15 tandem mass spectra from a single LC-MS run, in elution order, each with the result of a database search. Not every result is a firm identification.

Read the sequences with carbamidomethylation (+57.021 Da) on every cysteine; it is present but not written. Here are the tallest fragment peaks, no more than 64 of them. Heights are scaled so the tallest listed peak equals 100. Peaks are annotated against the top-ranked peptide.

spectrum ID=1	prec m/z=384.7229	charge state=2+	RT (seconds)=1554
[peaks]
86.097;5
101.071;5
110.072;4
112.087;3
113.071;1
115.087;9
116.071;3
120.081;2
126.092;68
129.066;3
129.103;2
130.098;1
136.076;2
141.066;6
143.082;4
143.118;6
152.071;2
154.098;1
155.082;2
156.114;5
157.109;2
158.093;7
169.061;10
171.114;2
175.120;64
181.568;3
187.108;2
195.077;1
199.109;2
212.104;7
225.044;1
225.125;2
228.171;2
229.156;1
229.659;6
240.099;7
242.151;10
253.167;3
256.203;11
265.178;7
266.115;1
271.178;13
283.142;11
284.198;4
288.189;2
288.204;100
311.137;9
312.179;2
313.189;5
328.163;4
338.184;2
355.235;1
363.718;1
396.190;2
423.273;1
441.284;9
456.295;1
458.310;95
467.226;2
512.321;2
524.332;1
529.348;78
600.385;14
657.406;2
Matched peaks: {"y1 +R": 175.120, "y2 +L": 288.204, "y3 +K(ac)": 458.310, "y4 +A": 529.348, "y4(2+)": 265.178, "y5 +A": 600.385, "y6 +G": 657.406, "b2 +(pyro)-QG": 169.061, "b3 +A": 240.099, "b4 +A": 311.137, "y1-18": 157.109, "y1-17": 158.093, "y2-17": 271.178, "y3-17": 441.284, "y4-17": 512.321, "a2": 141.066, "a3": 212.104, "a4": 283.142, "internal-AA-28": 115.087, "internal-GA": 129.066, "internal-AA": 143.082, "internal-AK(ac)": 242.151, "internal-K(ac)L-28": 256.203, "internal-K(ac)L": 284.198, "internal-AAK(ac)": 313.189, "internal-AK(ac)L": 355.235, "imm(L/I)": 86.097, "imm(Q)": 101.071, "imm(R-17)": 112.087, "imm(K(ac)-17)": 126.092, "imm(K(ac))": 143.118}
Possible sequences:
* (pyro)-QGAAK(ac)LR (prob. 0.99)
Modified residues: cyclisation to pyroglutamate on the N-terminus and acetylation on K5
Error: +2.9 ppm
Order taken from the database: none

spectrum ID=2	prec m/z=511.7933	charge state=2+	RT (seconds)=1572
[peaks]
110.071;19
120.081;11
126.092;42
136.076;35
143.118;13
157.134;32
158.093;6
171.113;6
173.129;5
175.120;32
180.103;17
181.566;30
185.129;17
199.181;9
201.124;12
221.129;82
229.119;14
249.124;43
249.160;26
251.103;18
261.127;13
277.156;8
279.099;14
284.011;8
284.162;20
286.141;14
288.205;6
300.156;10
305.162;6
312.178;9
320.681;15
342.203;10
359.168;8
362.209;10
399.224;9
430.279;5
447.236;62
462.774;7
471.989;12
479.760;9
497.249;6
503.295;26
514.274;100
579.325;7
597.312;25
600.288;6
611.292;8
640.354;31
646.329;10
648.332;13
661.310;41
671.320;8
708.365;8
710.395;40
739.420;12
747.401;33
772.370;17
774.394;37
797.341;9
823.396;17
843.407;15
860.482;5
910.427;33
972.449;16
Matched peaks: {"y1 +R": 175.120, "y5": 503.295, "y6 +H": 640.354, "y6(2+)": 320.681, "y7 +V": 739.420, "b2 +(ac)-AK(ac)": 284.162, "y1-17": 158.093, "b6-18": 646.329, "imm(H)": 110.071, "imm(K(ac)-17)": 126.092, "imm(K(ac))": 143.118}
Possible sequences:
* (ac)-AK(ac)VHGSLAR (prob. 0.90)
Modified residues: acetylation on the N-terminus and acetylation on K2
Error: +5.0 ppm
Order taken from the database: A1-K2, G5-A8

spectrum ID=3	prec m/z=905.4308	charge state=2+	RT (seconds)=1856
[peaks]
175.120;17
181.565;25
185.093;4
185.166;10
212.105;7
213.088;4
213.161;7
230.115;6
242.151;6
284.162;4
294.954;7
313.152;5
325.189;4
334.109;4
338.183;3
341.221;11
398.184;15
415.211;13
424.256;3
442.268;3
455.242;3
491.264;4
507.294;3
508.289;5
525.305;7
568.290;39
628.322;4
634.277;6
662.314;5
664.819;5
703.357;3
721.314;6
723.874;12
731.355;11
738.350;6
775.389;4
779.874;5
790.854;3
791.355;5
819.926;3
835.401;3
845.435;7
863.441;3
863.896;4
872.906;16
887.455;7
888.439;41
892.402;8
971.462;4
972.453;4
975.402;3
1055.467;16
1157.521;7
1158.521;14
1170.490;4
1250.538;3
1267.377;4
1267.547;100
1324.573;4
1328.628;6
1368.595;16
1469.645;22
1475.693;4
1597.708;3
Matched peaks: {"y1 +R": 175.120, "y5": 662.314, "y6 +E": 791.355, "y7 +T": 892.402, "y8 +Y": 1055.467, "y9 +D": 1170.490, "y10 +P": 1267.547, "y10(2+)": 634.277, "y11 +T": 1368.595, "y12 +T": 1469.645, "y13 +Q": 1597.708, "b2 +VL": 213.161, "b3 +Q": 341.221, "b4 +T": 442.268, "b4-18": 424.256, "b5-18": 525.305, "a2": 185.166, "internal-PD-28": 185.093, "internal-QT-18": 212.105, "internal-PD": 213.088, "internal-QT": 230.115, "internal-LQ": 242.151}
Possible sequences:
* VLQTTPDYTEQETER (prob. 0.99)
Modified residues: none
Error: +2.3 ppm
Order taken from the database: V1-L2, Q11-E14

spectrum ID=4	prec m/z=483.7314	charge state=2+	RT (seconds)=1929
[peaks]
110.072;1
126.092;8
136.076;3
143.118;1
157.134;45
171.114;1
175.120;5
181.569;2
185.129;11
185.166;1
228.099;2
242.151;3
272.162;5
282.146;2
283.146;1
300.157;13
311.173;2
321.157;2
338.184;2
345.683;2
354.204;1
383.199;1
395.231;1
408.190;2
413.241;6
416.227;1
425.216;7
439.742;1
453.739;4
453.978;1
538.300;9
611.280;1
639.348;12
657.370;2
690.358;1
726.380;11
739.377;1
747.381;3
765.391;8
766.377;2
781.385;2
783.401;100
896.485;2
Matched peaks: {"y1 +R": 175.120, "imm(Y)": 136.076}
Possible sequences:
* (pyro)-QYTSDITR (prob. 0.60)
Likely co-fragmented peptide: ALGSTLSYR [z=2] - b2 185.129, b3 242.151, y2 338.184, y3 425.216, y4 538.300, y5 639.348, y6 726.380, y7 783.401, y8 896.485

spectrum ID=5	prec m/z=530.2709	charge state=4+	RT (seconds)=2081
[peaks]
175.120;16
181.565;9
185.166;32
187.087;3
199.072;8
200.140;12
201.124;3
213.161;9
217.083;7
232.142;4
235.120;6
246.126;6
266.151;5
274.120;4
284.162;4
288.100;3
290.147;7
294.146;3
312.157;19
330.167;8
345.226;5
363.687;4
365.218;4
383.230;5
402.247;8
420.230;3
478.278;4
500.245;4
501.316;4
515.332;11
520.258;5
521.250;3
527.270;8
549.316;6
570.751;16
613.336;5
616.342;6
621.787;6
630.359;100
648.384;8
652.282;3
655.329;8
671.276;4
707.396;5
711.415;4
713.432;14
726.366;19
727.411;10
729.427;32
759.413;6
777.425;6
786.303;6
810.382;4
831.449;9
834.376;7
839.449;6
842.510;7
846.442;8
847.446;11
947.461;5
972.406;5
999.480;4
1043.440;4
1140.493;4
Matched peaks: {"y1 +R": 175.120, "y4 +SHQ": 527.270, "y5 +Q": 655.329, "y6 +A": 726.366, "y6(2+)": 363.687, "y7 +I": 839.449, "y7(2+)": 420.230, "y8 +C": 999.480, "y8(2+)": 500.245, "y10(2+) +NE": 621.787, "b7": 777.425, "b7-18": 759.413, "a2": 200.140}
Possible sequences:
* NLPHTTLVNECIAQSHQR (prob. 0.90)
Modified residues: only the fixed ones
Error: +5.1 ppm
Order taken from the database: N1-L7, N9-E10, S15-Q17

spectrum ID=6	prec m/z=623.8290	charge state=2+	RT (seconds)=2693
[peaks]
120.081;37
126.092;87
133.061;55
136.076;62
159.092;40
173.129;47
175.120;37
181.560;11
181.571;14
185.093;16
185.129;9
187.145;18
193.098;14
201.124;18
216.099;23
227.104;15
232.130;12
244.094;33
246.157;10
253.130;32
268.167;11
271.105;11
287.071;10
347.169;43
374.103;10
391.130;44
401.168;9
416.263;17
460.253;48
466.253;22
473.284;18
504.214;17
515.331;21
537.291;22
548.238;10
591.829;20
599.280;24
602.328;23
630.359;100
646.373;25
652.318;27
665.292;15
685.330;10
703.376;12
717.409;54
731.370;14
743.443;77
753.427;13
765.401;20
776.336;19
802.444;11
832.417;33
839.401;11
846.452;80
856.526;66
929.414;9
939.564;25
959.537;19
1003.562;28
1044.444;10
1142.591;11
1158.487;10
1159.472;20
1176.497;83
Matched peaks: {"y1 +R": 175.120, "y3 +GD": 347.169, "y4 +L": 460.253, "y5 +K(ac)": 630.359, "y6 +I": 743.443, "y7 +L": 856.526, "y8 +M(ox)": 1003.562, "b2 +NE": 244.094, "b3 +M(ox)": 391.130, "b4 +L": 504.214, "y8-64": 939.564, "b3-17": 374.103, "a2": 216.099, "precursor-64(2+)": 591.829, "imm(K(ac)-17)": 126.092}
Possible sequences:
* NEM(ox)LIK(ac)LGDR (prob. 0.99)
Modified residues: oxidation on M3 and acetylation on K6
Error: +3.8 ppm
Order taken from the database: N1-E2, G8-D9

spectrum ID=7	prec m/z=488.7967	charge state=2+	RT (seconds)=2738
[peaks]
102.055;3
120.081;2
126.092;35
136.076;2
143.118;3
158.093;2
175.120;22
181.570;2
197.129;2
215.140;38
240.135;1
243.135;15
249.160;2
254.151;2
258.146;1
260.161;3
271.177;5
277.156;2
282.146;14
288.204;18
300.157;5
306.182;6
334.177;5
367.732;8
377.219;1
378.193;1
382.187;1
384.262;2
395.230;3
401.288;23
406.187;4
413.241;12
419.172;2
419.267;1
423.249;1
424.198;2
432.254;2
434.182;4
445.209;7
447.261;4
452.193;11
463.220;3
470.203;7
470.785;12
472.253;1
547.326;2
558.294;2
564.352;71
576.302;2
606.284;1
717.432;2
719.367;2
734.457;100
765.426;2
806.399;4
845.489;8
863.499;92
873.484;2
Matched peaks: {"y1 +R": 175.120, "y2 +L": 288.204, "y3 +I": 401.288, "y4 +Y": 564.352, "y5 +K(ac)": 734.457, "y5(2+)": 367.732, "y6 +E": 863.499, "y6(2+)": 432.254, "b2 +IE": 243.135, "b3 +K(ac)": 413.241, "b4 +Y": 576.302, "y1-17": 158.093, "y2-17": 271.177, "y3-17": 384.262, "y4-17": 547.326, "y5-17": 717.432, "y6-18": 845.489, "y6-18(2+)": 423.249, "b3-18": 395.230, "b4-18": 558.294, "a2": 215.140, "internal-YI-28": 249.160, "internal-YI": 277.156, "internal-EK(ac)-18": 282.146, "internal-EK(ac)": 300.157, "internal-K(ac)Y-28": 306.182, "internal-K(ac)Y": 334.177, "internal-EK(ac)Y-18": 445.209, "internal-K(ac)YI": 447.261, "internal-EK(ac)Y": 463.220, "imm(E)": 102.055, "imm(K(ac)-17)": 126.092, "imm(Y)": 136.076, "imm(K(ac))": 143.118}
Possible sequences:
* IEK(ac)YILR (prob. 0.99)
Modified residues: acetylation on K3
Error: +3.6 ppm
Order taken from the database: none

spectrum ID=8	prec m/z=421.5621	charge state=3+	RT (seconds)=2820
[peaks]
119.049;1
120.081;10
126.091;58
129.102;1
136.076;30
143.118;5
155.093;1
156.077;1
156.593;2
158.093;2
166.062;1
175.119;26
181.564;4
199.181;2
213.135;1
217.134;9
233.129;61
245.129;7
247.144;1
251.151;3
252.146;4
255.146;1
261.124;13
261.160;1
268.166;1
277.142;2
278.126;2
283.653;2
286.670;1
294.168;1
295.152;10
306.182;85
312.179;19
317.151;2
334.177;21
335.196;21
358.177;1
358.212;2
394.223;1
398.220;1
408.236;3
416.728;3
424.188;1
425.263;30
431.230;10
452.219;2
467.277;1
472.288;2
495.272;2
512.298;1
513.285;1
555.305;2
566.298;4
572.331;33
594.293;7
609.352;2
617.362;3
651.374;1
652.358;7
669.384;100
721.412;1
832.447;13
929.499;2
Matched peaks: {"y1 +R": 175.119, "y2 +H": 312.179, "y2(2+)": 156.593, "y3 +I": 425.263, "y3(2+)": 213.135, "y4 +F": 572.331, "y4(2+)": 286.670, "y5 +P": 669.384, "y5(2+)": 335.196, "y6 +Y": 832.447, "y6(2+)": 416.728, "y7 +P": 929.499, "b2 +K(ac)Y": 334.177, "b3 +P": 431.230, "b4 +Y": 594.293, "y1-17": 158.093, "y2-18": 294.168, "y2-17": 295.152, "y3-17": 408.236, "y4-17": 555.305, "y5-17": 652.358, "b2-17": 317.151, "a1": 143.118, "a2": 306.182, "a4": 566.298, "internal-PF-28": 217.134, "internal-YP-28": 233.129, "internal-PF": 245.129, "internal-IH": 251.151, "internal-YP": 261.124, "internal-FI": 261.160, "internal-PYP": 358.177, "internal-PFI": 358.212, "internal-FIH": 398.220, "internal-YPY": 424.188, "internal-PFIH": 495.272, "imm(F)": 120.081, "imm(K(ac)-17)": 126.091, "imm(Y)": 136.076}
Possible sequences:
* K(ac)YPYPFIHR (prob. 0.98)
Modified residues: acetylation on K1
Error: +2.9 ppm
Order taken from the database: K1-Y2

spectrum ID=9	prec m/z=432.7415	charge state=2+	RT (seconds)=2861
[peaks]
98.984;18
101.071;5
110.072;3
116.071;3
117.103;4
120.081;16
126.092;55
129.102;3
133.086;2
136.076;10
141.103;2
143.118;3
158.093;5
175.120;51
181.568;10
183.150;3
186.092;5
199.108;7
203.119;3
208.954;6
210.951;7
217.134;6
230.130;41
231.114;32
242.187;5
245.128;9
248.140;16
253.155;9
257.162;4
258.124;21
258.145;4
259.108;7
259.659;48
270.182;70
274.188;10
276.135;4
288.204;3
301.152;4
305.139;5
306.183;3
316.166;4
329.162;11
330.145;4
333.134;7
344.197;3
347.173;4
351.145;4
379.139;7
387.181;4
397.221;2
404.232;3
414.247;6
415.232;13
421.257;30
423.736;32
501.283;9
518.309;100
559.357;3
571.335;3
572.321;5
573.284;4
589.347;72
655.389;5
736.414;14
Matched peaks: {"y1 +R": 175.120, "y2 +V": 274.188, "y3 +F": 421.257, "y4 +P": 518.309, "y4(2+)": 259.659, "y5 +A": 589.347, "y6 +F": 736.414, "b2 +QF": 276.135, "b3 +A": 347.173, "y1-17": 158.093, "y2-17": 257.162, "y3-17": 404.232, "y4-17": 501.283, "y5-17": 572.321, "b2-18": 258.124, "b2-17": 259.108, "b3-18": 329.162, "b3-17": 330.145, "b5-18": 573.284, "a1": 101.071, "a2": 248.140, "precursor-18(2+)": 423.736, "internal-PF-28": 217.134, "internal-PF": 245.128, "internal-FAP": 316.166, "internal-PFV": 344.197, "imm(F)": 120.081}
Possible sequences:
* QFAPFVR (prob. 0.99)
Modified residues: none
Error: +3.6 ppm
Order taken from the database: none

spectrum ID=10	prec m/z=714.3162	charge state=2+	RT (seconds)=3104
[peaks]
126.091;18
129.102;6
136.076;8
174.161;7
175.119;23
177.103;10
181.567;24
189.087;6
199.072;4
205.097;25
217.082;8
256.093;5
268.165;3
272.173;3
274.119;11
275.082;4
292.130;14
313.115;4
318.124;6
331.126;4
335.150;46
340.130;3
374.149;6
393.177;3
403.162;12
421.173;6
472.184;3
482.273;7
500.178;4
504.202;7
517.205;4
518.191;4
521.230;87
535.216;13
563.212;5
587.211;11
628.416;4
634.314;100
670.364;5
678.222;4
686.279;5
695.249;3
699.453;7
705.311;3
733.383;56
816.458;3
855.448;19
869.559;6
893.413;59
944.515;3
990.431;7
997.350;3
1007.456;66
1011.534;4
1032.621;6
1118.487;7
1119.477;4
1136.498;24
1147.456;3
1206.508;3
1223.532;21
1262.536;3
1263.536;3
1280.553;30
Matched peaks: {"y1 +R": 175.119, "y2 +C": 335.150, "y3 +W": 521.230, "y4 +L": 634.314, "y5 +V": 733.383, "y6 +C": 893.413, "y7 +N": 1007.456, "y8 +E": 1136.498, "y9 +S": 1223.532, "y10 +G": 1280.553, "b2 +FG": 205.097, "b3 +S": 292.130, "b4 +E": 421.173, "b5 +N": 535.216, "b6 +C": 695.249, "y2-17": 318.124, "y3-17": 504.202, "y7-17": 990.431, "y8-18": 1118.487, "y8-17": 1119.477, "y9-17": 1206.508, "y10-18": 1262.536, "y10-17": 1263.536, "b3-18": 274.119, "b4-18": 403.162, "b5-18": 517.205, "b5-17": 518.191, "b6-17": 678.222, "a2": 177.103, "a4": 393.177, "precursor-18(2+)": 705.311, "internal-SE-28": 189.087, "internal-SE-18": 199.072, "internal-SE": 217.082, "internal-NC": 275.082, "internal-SEN-18": 313.115, "internal-SEN": 331.126, "internal-NCV": 374.149}
Possible sequences:
* FGSENCVLWCR (prob. 0.99)
Modified residues: only the fixed ones
Error: +4.0 ppm
Order taken from the database: none

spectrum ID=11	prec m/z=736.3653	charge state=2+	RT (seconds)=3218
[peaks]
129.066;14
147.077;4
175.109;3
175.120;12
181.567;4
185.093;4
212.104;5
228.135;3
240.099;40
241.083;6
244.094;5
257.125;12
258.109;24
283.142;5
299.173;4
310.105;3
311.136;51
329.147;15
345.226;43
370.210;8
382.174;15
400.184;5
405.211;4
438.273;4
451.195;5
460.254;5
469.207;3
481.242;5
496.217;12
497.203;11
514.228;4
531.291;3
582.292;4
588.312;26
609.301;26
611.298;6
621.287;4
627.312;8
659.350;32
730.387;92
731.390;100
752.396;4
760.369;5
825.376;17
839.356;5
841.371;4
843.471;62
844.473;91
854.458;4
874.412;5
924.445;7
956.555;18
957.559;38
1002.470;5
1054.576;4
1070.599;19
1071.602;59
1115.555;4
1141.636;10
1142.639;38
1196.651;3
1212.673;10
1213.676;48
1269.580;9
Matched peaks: {"y1 +R": 175.120, "y6": 760.369, "y7 +N": 874.412, "y8 +Q": 1002.470, "y9 +L": 1115.555, "b2 +EN": 244.094, "b8": 924.445}
Possible sequences:
* ENILQNPDMEIR (prob. 0.90)
Modified residues: none
Error: +1.6 ppm
Order taken from the database: E1-N2, P7-D8, M9-I11

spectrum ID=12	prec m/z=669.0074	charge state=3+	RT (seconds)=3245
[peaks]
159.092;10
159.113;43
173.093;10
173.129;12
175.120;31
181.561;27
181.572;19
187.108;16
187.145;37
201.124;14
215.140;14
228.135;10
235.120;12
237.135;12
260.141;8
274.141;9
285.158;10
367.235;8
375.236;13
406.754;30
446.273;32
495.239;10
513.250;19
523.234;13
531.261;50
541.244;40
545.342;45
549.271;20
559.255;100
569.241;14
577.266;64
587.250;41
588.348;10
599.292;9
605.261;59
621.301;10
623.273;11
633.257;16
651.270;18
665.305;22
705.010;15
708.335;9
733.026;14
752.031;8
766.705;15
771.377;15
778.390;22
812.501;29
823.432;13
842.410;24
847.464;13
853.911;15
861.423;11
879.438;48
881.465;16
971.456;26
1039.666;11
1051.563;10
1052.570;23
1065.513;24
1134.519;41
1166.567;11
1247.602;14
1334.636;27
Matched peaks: {"y1 +R": 175.120, "y5": 599.292, "y7 +TA": 771.377, "y8 +A": 842.410, "y9 +E": 971.456, "y10 +Y": 1134.519, "y11 +L": 1247.602, "y12 +S": 1334.636, "b2 +SV": 187.108, "y10-17(2+)": 559.255, "a2": 159.113, "internal-GNL": 285.158}
Possible sequences:
* SVISGNLSLYEATAASHER (prob. 0.99)
Modified residues: none
Error: +4.6 ppm
Order taken from the database: S1-V2, I3-L7, T13-A14, A15-E18

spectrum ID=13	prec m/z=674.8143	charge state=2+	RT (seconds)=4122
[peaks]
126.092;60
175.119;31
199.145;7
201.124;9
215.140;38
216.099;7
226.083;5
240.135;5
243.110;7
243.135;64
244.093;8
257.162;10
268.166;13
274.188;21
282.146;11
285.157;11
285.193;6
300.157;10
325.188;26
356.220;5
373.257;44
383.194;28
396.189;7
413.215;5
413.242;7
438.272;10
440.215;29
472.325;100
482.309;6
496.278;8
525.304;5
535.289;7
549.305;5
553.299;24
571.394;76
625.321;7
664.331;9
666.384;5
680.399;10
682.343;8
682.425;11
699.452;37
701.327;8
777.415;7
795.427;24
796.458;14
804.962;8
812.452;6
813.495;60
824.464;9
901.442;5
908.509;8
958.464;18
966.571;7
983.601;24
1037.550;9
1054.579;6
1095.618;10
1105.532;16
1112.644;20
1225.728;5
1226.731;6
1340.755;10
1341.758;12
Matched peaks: {"y1 +R": 175.119, "y5": 701.327, "y7 +SL": 901.442, "y8 +G": 958.464, "y9 +F": 1105.532, "b2 +NE": 244.093, "b2-18": 226.083, "a2": 216.099}
Possible sequences:
* NEFGSLSEYFR (prob. 0.90)
Modified residues: none
Error: +3.3 ppm
Order taken from the database: N1-E2, S5-L6, S7-F10

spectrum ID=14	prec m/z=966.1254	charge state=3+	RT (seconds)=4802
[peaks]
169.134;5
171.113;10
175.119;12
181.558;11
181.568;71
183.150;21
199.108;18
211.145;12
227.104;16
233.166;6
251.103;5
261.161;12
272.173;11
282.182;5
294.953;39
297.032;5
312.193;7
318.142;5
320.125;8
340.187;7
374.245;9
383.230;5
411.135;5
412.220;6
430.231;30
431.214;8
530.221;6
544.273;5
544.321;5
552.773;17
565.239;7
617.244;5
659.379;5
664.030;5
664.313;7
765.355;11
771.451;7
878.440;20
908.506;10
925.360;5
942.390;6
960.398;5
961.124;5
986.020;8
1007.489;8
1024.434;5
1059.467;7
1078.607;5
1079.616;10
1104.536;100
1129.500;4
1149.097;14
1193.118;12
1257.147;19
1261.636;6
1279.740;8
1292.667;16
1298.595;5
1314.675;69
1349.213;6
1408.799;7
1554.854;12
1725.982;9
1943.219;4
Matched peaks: {"y1 +R": 175.119, "y4 +TCE": 565.239, "y5 +V": 664.313, "y6 +T": 765.355, "y7 +L": 878.440, "y8 +E": 1007.489, "y9 +P": 1104.536, "y9(2+)": 552.773, "y11 +PI": 1314.675, "b5": 530.221, "b9": 960.398, "b10 +V": 1059.467, "y7-17(2+)": 431.214, "b9-18": 942.390, "internal-IPE": 340.187, "internal-SYC": 411.135}
Possible sequences:
* DANQTNSQTVSYCLPIPELTVTCER (prob. 0.90)
Modified residues: only the fixed ones
Error: +5.7 ppm
Order taken from the database: D1-T5, N6-T9, S11-L14, P15-I16, T22-E24

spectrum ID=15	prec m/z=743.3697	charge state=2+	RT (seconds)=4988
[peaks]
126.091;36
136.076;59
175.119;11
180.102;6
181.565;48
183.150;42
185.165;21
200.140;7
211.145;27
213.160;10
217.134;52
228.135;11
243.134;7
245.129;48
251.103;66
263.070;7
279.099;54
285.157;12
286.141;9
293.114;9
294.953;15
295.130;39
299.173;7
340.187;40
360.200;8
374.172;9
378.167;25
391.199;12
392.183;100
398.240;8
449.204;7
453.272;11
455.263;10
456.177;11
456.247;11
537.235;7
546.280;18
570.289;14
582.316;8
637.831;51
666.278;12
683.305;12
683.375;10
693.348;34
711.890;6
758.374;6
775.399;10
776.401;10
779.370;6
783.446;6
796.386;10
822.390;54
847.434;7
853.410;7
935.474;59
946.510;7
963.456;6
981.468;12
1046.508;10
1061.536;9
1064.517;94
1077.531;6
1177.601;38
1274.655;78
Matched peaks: {"y2 +FE": 295.130, "y3 +P": 392.183, "b2 +QV": 228.135, "b3 +Y": 391.199, "b5 +YE": 683.305, "b6 +L": 796.386, "b7 +G": 853.410, "b8 +Q": 981.468, "b3-17": 374.172, "b4-17": 537.235, "b5-17": 666.278, "b6-17": 779.370, "b8-18": 963.456, "b9-17": 1077.531, "a2": 200.140, "internal-LGQ": 299.173, "internal-YYE": 456.177, "imm(Y)": 136.076}
Possible sequences:
* QVYYELGQIPFE (prob. 0.99)
Modified residues: none
Error: +4.1 ppm
Order taken from the database: Q1-V2, Y4-E5, F11-E12

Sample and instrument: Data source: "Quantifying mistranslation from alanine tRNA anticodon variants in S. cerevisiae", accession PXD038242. Species: Saccharomyces cerevisiae. The sample: material: cells; medium: medium lacking leucine and uracil. Digestion enzyme: trypsin. How were the spectra acquired? On Orbitrap Eclipse, using HCD.